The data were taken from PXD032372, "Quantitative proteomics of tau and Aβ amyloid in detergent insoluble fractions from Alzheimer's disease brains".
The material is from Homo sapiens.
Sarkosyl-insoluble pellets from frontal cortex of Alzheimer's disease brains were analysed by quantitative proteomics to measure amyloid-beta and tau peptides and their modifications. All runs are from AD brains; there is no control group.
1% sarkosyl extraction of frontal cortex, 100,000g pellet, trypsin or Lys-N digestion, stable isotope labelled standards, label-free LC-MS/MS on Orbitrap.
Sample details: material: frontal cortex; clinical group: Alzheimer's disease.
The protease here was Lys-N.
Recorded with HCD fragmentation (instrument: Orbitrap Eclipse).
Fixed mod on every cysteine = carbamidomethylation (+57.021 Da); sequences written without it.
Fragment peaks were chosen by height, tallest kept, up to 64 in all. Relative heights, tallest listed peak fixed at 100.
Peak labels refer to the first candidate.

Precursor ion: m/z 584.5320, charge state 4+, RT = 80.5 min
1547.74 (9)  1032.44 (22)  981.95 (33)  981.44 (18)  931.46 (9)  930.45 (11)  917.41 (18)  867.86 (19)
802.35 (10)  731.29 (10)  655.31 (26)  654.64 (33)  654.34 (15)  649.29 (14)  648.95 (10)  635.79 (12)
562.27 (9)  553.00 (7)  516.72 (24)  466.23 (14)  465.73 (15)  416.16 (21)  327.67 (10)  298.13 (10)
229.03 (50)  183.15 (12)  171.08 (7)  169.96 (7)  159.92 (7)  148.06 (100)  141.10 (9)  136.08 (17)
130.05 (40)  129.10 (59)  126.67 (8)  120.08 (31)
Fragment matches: 148.06 y1, 130.05 y1-H2O, 654.64 b16+++, 981.95 b16++ isotope, 120.08 imm(F), 416.16 internal HYD, 981.44 b16++, 136.08 imm(Y), 654.34 b6, 465.73 b8++, 635.79 b11++, 930.45 b8, 327.67 b6++, 562.27 b10-H2O++, 141.10 b3-H2O++
Top candidate: KVAMSHFEPNEYIHYDLLE [0.90]
Elemental formula: C107H155N25O32S | Calculated mass: 2334.0991 Da | Backbone bonds with an ion: 5 of 18 | Protein match: Aconitate hydratase, mitochondrial (ACO2, Q99798) | Protein positions: 31-49 | Taxon: Homo sapiens | Residues whose order the peaks leave open: K1-H6, F7-E8, P9-E11, Y12-D16